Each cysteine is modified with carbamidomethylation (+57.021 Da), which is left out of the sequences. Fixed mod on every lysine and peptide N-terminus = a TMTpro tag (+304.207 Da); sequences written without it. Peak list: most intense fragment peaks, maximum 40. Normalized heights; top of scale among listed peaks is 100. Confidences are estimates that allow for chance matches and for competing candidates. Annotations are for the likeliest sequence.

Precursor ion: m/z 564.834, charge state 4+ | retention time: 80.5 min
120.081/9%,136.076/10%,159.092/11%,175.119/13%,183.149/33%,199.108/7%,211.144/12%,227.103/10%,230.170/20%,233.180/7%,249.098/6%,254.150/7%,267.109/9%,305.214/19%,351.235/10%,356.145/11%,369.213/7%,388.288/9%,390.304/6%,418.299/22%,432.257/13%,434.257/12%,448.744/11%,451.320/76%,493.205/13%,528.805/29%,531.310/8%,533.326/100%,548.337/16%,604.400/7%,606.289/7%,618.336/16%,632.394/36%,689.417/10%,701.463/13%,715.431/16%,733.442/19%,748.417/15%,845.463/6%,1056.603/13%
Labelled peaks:
  183.149 internal-PL-CO
  199.108 internal-TP
  211.144 internal-PL
  227.103 internal-PE
  249.098 internal-EH-H2O
  254.150 internal-GVP
  267.109 internal-EH
  305.214 whole tag
  351.235 y3++
  356.145 internal-PEE
  369.213 internal-PLTG
  390.304 a1
  418.299 b1
  451.320 y1
  493.205 internal-PEEH
  528.805 y6++
  533.326 b2
  604.400 a3
  606.289 internal-PEEHI
  632.394 b3
  701.463 y3
  715.431 b4-H2O
  733.442 b4
  1056.603 y6
Peptide call: LDVTPLTGVPEEHIK (very high)
Formula: C90[13C]14H172N20[15N]4O30
Matched intensity: 73%
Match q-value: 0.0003
Taxon: Rattus norvegicus

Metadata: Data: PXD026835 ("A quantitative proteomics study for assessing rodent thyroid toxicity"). Origin (species): Rattus norvegicus. Conditions of this sample: strain: Wistar (RjHan:WI), male; material: liver; fraction: 1. Digested with trypsin. For these measurements the instrument was Q Exactive HF and fragmentation was done by HCD.